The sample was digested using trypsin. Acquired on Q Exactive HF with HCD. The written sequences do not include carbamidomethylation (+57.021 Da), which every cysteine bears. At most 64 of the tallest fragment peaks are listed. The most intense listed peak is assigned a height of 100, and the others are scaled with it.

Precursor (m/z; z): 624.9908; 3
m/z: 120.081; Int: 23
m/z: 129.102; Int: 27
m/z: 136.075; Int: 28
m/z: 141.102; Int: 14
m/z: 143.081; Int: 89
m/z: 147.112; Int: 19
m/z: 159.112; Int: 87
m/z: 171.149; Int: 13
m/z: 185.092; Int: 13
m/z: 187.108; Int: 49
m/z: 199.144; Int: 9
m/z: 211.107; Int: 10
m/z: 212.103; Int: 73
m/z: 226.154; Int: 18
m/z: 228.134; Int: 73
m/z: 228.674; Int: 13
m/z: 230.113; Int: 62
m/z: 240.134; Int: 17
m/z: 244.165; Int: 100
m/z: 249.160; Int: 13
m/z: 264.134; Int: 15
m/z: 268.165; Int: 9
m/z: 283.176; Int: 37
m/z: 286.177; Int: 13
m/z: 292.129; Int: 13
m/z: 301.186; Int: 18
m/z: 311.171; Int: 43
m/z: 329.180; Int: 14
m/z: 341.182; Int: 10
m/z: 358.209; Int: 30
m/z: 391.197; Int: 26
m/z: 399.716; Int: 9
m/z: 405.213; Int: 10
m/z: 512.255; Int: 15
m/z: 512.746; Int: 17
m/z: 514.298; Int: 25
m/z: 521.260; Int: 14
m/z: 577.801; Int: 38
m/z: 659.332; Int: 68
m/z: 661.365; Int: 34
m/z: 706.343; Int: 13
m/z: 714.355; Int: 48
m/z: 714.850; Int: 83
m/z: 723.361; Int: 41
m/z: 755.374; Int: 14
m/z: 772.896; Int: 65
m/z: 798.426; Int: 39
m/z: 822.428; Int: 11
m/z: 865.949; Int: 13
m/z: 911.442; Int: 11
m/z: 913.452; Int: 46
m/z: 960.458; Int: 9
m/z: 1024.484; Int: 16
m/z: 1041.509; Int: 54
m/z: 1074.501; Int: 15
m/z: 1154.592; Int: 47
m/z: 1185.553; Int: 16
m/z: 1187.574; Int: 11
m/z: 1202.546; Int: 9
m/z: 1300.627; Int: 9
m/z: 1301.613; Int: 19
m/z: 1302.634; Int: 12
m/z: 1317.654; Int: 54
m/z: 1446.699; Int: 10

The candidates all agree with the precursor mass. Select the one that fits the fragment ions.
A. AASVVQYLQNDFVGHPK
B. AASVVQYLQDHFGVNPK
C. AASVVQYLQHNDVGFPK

B (AASVVQYLQDHFGVNPK). b and y ions matched to peaks: 16 for A, 21 for B and 16 for C.

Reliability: almost certain
Assignments: 120.081 Imm-F; 129.102 y1-H2O; 136.075 Imm-Y; 143.081 b2; 147.112 y1; 159.112 SV-CO internal; 171.149 VV-CO internal; 187.108 SV internal; 199.144 VV internal; 212.103 b3-H2O; 226.154 y2-H2O; 228.134 VQ internal; 230.113 b3; 244.165 y2; 264.134 QY-CO internal; 268.165 SVV-H2O internal; 286.177 SVV internal; 292.129 QY internal; 301.186 a4; 311.171 b4-H2O; 329.180 b4; 341.182 y3-NH3; 358.209 y3; 391.197 VQY internal; 399.716 y7++; 405.213 QYL internal; 512.255 y9-H2O++; 512.746 y9-NH3++; 514.298 y5; 521.260 y9++; 577.801 y10++; 659.332 y11++; 661.365 y6; 714.355 y12-H2O++; 714.850 y12-NH3++; 723.361 y12++; 772.896 y13++; 798.426 y7; 822.428 y14++; 865.949 y15++; 913.452 y8; 1024.484 y9-NH3; 1041.509 y9; 1154.592 y10; 1300.627 y11-NH3; 1317.654 y11